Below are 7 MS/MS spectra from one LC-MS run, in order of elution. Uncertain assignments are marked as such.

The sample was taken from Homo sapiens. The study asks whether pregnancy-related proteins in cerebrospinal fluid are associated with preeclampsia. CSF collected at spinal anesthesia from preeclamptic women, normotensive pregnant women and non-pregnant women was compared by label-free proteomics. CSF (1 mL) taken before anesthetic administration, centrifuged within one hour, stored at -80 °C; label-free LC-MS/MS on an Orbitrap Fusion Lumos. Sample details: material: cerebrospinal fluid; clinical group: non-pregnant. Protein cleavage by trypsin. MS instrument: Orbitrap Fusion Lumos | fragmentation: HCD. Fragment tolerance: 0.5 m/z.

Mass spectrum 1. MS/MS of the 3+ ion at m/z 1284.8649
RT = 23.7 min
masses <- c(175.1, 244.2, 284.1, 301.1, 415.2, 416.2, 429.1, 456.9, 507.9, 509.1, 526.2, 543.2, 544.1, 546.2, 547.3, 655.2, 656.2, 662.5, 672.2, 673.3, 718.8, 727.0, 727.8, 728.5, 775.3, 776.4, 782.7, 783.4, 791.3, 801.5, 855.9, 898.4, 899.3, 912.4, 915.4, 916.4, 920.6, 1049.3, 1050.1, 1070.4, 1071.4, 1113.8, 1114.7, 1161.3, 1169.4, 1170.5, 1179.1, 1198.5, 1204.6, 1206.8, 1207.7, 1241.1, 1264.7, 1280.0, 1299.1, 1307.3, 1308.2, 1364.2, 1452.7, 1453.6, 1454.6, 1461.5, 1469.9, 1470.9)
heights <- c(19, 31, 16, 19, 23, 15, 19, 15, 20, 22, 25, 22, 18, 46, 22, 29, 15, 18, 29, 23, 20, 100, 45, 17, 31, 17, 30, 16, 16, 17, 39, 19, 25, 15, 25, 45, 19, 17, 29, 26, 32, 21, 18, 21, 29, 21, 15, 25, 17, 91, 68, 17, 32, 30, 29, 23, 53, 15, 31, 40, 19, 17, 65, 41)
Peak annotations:
1206.8  y21^2+
1469.9  y26^2+
1453.6  y13
855.9  y15^2+
1071.4  y9
244.2  b2
655.2  b6-NH3
672.2  b6
526.2  b5-NH3
915.4  b8
415.2  b4
1307.3  y23^2+
543.2  b5
1170.5  y10
1113.8  y19^2+
507.9  y8^2+
175.1  y1
898.4  b8-NH3
301.1  b3
920.6  y16^2+
1454.6  y13 iso1
1049.3  y18^2+
284.1  b3-NH3
656.2  b6-NH3 iso1
1364.2  y24^2+
Shortlist:
1. DQGNQEQDPNISNGEEEEEKEPGEVGTHNDNQ[+0.9840]ER (confidence 0.25)
2. DQGNQEQDPNISN[+0.9840]GEEEEEKEPGEVGTHNDNQER (confidence 0.15)
3. DQGN[+0.9840]QEQDPNISNGEEEEEKEPGEVGTHNDNQER (confidence 0.15)
4. DQGNQ[+0.9840]EQDPNISNGEEEEEKEPGEVGTHNDNQER (confidence 0.10)
5. something else (confidence 0.35)

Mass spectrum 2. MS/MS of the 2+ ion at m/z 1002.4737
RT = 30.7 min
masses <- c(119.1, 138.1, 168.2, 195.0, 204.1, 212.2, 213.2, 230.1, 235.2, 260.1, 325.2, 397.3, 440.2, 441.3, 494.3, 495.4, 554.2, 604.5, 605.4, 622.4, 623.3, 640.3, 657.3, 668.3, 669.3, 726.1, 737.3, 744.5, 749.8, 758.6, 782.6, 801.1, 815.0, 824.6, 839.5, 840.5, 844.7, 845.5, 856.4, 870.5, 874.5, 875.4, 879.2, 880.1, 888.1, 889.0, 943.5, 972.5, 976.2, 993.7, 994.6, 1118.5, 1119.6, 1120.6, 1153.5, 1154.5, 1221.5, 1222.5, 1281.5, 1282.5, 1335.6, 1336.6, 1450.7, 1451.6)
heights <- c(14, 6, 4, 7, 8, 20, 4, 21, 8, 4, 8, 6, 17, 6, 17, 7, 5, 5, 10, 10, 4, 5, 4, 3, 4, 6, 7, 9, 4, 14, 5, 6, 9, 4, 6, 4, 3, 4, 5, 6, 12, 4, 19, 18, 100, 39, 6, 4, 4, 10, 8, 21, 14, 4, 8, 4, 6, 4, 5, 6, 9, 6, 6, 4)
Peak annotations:
888.1  y15^2+
230.1  b2
1118.5  y9
212.2  b2-H2O
494.3  y4
1119.6  y9 iso1
874.5  y7
605.4  y5-NH3
993.7  precursor-H2O^2+
622.4  y5
1335.6  y11
737.3  y6
495.4  y4 iso1
726.1  y12^2+
839.5  y14^2+
1221.5  y10
1336.6  y11 iso1
1450.7  y12
397.3  y3
782.6  y13^2+
554.2  b5
856.4  y7-H2O
1222.5  y10 iso1
623.3  y5 iso1
875.4  y7 iso1
1451.6  y12 iso1
260.1  y2
669.3  b6
668.3  y11^2+
Shortlist:
1. TQPNLDNCPFHDQPHLK (confidence 0.99)
Bond coverage: 13 of 16; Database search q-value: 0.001

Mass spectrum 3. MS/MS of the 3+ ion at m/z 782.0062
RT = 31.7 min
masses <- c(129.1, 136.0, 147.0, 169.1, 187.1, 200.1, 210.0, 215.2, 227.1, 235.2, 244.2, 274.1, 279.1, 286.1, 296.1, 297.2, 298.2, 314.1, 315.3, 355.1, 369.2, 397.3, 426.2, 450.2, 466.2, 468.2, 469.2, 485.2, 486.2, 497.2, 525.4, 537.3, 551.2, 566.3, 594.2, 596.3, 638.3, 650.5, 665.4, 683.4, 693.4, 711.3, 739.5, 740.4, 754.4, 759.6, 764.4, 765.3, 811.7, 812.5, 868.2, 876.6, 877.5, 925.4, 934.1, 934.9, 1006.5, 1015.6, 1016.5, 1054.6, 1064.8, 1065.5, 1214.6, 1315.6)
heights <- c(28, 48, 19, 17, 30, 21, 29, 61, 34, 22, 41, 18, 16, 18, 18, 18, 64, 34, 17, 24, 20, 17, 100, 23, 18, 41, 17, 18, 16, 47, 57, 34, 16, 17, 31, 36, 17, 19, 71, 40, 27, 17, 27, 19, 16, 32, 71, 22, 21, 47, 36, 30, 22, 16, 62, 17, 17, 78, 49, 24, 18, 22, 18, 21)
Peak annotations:
1015.6  y17^2+
934.1  y16^2+
215.2  b2
136.0  imm Y
244.2  y2
314.1  b3
876.6  y15^2+
187.1  a2 or y3^2+
129.1  y1-H2O
693.4  a6
739.5  y6
1054.6  y9
355.1  y3-H2O
811.7  y14^2+
1315.6  y11
147.0  y1
296.1  b3-H2O
1064.8  y18^2+
286.1  a3
1214.6  y10
638.3  y5
1006.5  y17-H2O^2+
Shortlist:
1. VDVYDEGSYTC[+57.0215]SVQ[+0.9840]TQHEPK via the M+1 peak (confidence 0.70)
2. VDVYDEGSYTC[+57.0215]SVQTQ[+0.9840]HEPK via the M+1 peak (confidence 0.15)

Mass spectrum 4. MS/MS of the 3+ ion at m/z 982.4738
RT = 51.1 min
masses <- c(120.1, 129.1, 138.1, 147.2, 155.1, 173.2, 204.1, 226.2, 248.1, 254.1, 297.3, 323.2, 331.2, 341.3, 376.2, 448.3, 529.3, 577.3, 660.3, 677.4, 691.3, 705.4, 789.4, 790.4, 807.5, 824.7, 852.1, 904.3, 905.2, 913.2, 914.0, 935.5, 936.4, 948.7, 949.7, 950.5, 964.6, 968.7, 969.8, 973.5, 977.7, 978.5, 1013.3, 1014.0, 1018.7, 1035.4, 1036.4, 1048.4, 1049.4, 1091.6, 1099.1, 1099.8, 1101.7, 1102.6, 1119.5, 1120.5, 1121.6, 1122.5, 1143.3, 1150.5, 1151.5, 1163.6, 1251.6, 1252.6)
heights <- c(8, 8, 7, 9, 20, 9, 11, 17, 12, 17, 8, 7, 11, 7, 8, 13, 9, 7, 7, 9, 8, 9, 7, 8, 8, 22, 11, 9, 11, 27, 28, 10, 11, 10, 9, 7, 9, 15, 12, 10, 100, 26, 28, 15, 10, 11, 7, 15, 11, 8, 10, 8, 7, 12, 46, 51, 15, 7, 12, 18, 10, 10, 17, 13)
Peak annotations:
1120.5  b21^2+
1119.5  b10
1150.5  y10
1251.6  y11
1048.4  b9
448.3  y4
1252.6  y11 iso1
248.1  y2
1049.4  b9 iso1
1035.4  y9
1151.5  y10 iso1
935.5  b8
705.4  y6
147.2  y1
120.1  imm F
129.1  y1-H2O
1091.6  a10
1101.7  b10-H2O
1036.4  y9 iso1
577.3  y5
Shortlist:
1. KLSENTDFLAPGVSSFTDSN[+0.9840]QQESITK via the M+1 peak (confidence 0.80)
2. something else (confidence 0.20)

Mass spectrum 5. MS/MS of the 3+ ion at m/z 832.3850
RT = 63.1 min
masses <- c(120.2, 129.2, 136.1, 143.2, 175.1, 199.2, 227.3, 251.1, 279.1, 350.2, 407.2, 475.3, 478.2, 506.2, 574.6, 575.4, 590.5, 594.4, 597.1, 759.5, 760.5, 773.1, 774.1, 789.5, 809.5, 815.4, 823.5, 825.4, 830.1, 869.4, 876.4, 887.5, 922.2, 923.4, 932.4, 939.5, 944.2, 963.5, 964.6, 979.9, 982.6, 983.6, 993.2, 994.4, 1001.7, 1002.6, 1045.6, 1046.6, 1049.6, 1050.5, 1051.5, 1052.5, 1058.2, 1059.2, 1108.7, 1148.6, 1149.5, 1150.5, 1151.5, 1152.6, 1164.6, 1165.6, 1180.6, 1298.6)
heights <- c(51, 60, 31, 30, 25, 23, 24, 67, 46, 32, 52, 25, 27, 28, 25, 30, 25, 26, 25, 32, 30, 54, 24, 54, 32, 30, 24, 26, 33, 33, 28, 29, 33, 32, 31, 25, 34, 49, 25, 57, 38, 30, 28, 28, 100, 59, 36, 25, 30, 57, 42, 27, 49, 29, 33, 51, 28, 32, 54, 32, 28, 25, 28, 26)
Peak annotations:
251.1  a2
1050.5  y10
1151.5  y11
789.5  y7
407.2  b4
120.2  imm F
963.5  y9
279.1  b2
1051.5  y10 iso1
922.2  y18^2+
350.2  b3
1152.6  y11 iso1
136.1  imm Y
506.2  b5
876.4  y8
478.2  a5
1298.6  y12
964.6  y9 iso1
475.3  y4
175.1  y1
590.5  b12-H2O^2+
Shortlist:
1. DYAGVFSDAGLTFTSSSGQ[+0.9840]QTAQR (confidence 0.45)
2. DYAGVFSDAGLTFTSSSGQQ[+0.9840]TAQR (confidence 0.45)
3. DYAGVFSDAGLTFTSSSGQQTAQ[+0.9840]R (confidence 0.05)

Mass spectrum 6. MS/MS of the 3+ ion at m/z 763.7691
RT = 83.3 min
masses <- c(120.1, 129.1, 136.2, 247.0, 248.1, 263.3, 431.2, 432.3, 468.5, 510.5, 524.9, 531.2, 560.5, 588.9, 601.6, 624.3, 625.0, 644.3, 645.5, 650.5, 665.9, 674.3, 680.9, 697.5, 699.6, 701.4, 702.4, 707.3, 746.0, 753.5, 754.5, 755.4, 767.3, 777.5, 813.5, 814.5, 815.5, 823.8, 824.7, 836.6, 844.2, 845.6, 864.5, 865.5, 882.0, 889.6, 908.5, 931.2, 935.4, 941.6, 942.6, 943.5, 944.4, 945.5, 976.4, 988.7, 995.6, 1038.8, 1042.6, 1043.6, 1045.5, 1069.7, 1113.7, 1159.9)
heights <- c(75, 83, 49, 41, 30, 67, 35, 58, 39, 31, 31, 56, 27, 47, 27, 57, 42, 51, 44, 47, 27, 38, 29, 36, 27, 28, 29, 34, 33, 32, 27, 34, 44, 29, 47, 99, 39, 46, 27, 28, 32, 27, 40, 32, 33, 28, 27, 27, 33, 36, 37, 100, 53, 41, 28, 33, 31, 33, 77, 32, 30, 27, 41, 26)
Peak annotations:
943.5  y9
814.5  y8
1042.6  y10
432.3  y4
624.3  b12^2+
531.2  y5
944.4  y9 iso1
644.3  y6
813.5  y16^2+
588.9  b11^2+
823.8  b16^2+
767.3  b15^2+
1113.7  y11
864.5  b8
468.5  b9^2+
815.5  y8 iso1
674.3  b13^2+
1043.6  y10 iso1
524.9  b10^2+
995.6  y19^2+
777.5  b7
Shortlist:
1. LDAHKVLSALQAVQ[+0.9840]GLLVAQ[+0.9840]GR (confidence 0.90)
Bond coverage: 14 of 21; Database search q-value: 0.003

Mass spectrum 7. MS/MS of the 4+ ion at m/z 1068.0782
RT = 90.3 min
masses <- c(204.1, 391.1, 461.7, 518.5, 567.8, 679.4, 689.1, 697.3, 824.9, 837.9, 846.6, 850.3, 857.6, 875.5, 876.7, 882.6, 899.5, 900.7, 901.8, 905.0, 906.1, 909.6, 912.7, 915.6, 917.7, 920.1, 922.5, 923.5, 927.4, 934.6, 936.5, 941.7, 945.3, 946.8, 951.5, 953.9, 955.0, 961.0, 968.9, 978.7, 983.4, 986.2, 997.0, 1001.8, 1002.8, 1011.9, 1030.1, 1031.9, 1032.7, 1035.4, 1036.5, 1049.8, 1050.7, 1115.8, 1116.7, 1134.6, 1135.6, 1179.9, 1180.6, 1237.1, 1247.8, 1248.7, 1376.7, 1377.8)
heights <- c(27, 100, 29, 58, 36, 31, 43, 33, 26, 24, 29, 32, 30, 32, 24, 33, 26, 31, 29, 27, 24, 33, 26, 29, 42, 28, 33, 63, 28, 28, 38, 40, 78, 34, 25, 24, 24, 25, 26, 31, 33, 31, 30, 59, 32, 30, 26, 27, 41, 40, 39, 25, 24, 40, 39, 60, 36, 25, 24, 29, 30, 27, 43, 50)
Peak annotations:
1134.6  b10
518.5  b9^2+
1377.8  y12
917.7  y24^3+
1035.4  b9
1135.6  b10 iso1
567.8  b10^2+
946.8  y25^3+
922.5  b8
983.4  y8
697.3  b6
1247.8  b11
1237.1  y22^2+
846.6  y7
461.7  b8^2+
1248.7  b11 iso1
824.9  y22^3+
899.5  b16^2+
1179.9  y21^2+
1049.8  y19-H2O^2+
Shortlist:
1. TIHLTMPQLVLQGSYDLQDLLAQAELPAILHTELNLQ[+0.9840]K (confidence 0.65)
2. TIHLTMPQLVLQGSYDLQDLLAQAELPAILHTELN[+0.9840]LQK (confidence 0.15)
3. something else (confidence 0.20)